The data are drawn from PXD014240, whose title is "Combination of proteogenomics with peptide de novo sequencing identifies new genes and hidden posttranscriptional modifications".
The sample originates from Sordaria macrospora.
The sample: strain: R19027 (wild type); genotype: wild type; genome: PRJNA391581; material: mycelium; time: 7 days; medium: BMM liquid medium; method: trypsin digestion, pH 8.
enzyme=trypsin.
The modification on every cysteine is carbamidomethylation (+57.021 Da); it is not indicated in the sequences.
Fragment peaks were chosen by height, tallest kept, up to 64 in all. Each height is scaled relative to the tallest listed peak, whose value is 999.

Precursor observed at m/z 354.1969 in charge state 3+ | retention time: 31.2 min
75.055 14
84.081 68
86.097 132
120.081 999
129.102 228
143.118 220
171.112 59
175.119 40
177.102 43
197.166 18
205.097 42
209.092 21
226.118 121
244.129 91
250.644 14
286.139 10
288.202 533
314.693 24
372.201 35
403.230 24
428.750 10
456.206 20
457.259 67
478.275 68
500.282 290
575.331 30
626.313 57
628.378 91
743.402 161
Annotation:
84.081 immonium K-NH3
86.097 immonium L/I
120.081 immonium F
143.118 internal-GI-CO
171.112 internal-GI
175.119 y1+
177.102 a2+
205.097 b2+
244.129 internal-DK
250.644 y4++
286.139 internal-GID
288.202 y2+
314.693 y5++
372.201 y6++
403.230 y3+
428.750 y7++
456.206 internal-DKPD
457.259 y8++
500.282 y4+
628.378 y5+
743.402 y6+
Call: FGIDKPDLR (very high, 99%)
Mods: none; Elemental formula: C48H77N13O14; Calculated monoisotopic mass: 1059.5713 Da; Precursor mass error: -2.3 ppm; Share of listed intensity explained: 84%; Bonds covered: 8 of 8; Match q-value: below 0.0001; Protein: Aminoacyl-transfer RNA synthetases class-II family profile domain-containing protein (SMACR_05778, A0A8S8ZHG0)